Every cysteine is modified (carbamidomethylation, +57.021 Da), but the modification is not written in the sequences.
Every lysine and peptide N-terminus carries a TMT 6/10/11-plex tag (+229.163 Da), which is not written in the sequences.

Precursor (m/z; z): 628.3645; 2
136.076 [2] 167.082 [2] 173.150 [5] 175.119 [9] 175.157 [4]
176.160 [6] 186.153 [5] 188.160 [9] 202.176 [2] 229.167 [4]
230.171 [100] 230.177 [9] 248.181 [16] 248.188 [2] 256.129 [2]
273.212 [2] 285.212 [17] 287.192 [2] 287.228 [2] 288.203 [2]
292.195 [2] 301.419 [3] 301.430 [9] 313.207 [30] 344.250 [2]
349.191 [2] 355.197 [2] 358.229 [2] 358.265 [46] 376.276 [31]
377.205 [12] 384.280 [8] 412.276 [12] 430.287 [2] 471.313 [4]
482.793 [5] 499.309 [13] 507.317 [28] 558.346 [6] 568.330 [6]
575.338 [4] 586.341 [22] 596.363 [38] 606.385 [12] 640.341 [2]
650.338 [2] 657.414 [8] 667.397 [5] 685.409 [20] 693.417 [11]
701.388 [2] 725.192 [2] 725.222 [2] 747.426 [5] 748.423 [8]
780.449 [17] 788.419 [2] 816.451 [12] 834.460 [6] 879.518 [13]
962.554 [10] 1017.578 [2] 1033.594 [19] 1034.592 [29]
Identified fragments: y1 +K at 376.28, y2 +M at 507.32, y3 +V at 606.39, y4 +S at 693.42, y5 +S at 780.45, y6 +V at 879.52, b1 +M[Oxidation] at 377.21, b4 +VSS at 650.34, y1-H2O at 358.27, b2-CH4SO at 412.28, b3-CH4SO at 499.31, b4-CH4SO at 586.34, b5-CH4SO at 685.41, b6-CH4SO at 816.45, precursor-CH4SO 2+ at 596.36, intact tag at 230.17
Candidate: M[Oxidation]VSSVMK
How sure: 0.99
Modified residues: oxidation on M1 | Molecular formula: C48[13C]8H100N10[15N]2O15S2 | Explained intensity: 57% | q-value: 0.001 | Order not shown by the fragments: none

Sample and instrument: The biological material was derived from Mus musculus. The sample: run type: fraction series; material: hippocampus; time: 12 months of age; extract: RIPA-insoluble fraction (8 M urea, 2% SDS); tmt mix: wild type and N40K transgenic; fraction: 15. Digested with trypsin. Instrument: Q Exactive HF (fragmentation by HCD).